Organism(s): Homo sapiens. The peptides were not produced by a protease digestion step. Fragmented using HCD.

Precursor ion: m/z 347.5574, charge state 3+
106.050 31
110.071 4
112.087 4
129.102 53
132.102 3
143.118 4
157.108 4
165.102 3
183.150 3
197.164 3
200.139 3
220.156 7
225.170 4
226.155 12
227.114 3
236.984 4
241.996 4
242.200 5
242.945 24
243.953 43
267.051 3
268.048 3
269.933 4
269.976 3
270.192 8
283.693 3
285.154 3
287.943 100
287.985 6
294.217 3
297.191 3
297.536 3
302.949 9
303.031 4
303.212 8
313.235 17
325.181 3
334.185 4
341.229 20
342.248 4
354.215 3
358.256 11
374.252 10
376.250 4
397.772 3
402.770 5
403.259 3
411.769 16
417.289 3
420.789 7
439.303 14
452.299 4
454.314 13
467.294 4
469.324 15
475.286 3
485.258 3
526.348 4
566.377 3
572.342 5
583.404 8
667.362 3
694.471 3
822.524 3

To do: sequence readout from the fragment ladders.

The neutral mass calculated from the precursor m/z 347.5574 and charge 3+ is 1039.650 Da.

Reading the y ions from the C-terminus, with water plus a proton (19.018) as the start:
y1 106.050: +87.032 = S
y 475.286: +369.236 = an open gap
y 572.342: +97.056 = P
The whole peptide (MH+) lies 468.32 above the last y ion, matching an open gap

Start at 1.007 (a proton) and follow the b series from the N-terminus:
b2 270.192: +269.185 = a gap (could be L/I + R, in either order)
b3 341.229: +71.037 = A
b4 469.324: +128.095 = K
b5 566.377: +97.053 = P
b6 694.471: +128.094 = K
b 822.524: +128.053 = a gap (could be Q, or A + G, in either order)
Gap from the last b ion to MH+ - H2O: 200.12 = a gap (could be L/I + S, or T + V, in either order)

Given the precursor mass, the b ion at 822.524 and the y ion at 106.050 break bonds that are 113.09 apart: L/I

What the steps support is (269.185 Da)AKPK(128.053 Da)LS; they leave the rest open. I and L are not distinguished.

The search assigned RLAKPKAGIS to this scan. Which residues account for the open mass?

RL accounts for the 269.185 gap (calc. 269.185).
AG accounts for the 128.053 gap (calc. 128.059).
Total: 1039.650 Da calculated, 1039.650 Da from the precursor.

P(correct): 99%
What each peak is: {"106.05": "y1", "475.29": "y5", "572.34": "y6", "270.19": "b2", "341.23": "b3", "469.32": "b4", "566.38": "b5", "283.69": "b5²⁺", "694.47": "b6", "822.52": "b8", "411.77": "b8²⁺", "452.30": "b4-NH3", "374.25": "b7-H2O²⁺", "403.26": "b8-NH3²⁺", "242.20": "a2", "313.24": "a3", "297.19": "int. AKP", "354.22": "int. PKAG", "467.29": "int. PKAGI", "112.09": "imm R-NH3"}